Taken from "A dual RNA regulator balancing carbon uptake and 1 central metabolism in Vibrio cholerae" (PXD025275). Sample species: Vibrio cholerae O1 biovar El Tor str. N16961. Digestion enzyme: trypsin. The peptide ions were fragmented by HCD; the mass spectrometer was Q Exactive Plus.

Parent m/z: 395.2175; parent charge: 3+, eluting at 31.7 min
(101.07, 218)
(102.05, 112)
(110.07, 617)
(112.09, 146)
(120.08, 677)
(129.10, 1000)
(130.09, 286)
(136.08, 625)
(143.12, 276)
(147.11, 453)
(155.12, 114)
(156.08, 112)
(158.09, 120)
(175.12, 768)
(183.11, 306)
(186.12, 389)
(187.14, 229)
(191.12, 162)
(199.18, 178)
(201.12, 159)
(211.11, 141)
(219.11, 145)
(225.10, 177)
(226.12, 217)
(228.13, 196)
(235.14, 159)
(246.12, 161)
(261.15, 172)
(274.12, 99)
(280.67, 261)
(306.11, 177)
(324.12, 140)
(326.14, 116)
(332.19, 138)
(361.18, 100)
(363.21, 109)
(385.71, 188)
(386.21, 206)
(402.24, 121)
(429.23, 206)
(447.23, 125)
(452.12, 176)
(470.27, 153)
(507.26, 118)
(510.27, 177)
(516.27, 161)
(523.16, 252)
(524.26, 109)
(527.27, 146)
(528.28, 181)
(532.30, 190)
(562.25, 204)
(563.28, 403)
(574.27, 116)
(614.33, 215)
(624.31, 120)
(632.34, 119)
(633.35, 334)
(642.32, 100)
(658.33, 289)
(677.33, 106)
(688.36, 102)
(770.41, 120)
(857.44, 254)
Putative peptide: LNVSHTSIANK (0.99)
Mods: none | Chemical formula: C50H86N16O17 | Calculated monoisotopic mass: 1182.6357 Da | Mass error: -4.2 ppm | Explained intensity: 33% | Cleavages seen: 8 of 10 | From protein: HTH-type transcriptional regulatory protein TyrR (VC_1308, Q9KSE9) | Taxon: Vibrio cholerae | Measured neutral mass: 1182.631 Da | Residues whose order the peaks leave open: L1-N2, S7-I8
Peak annotations:
110.07 immonium H
129.10 y1-H2O
130.09 y1-NH3
147.11 y1
211.11 b2-NH3
228.13 b2
261.15 y2
326.14 int(SHT)
332.19 y3
361.18 b7-H2O++
385.71 y7++
429.23 y8++
510.27 b10-H2O++
527.27 y10-NH3++
532.30 y5
633.35 y6
770.41 y7
857.44 y8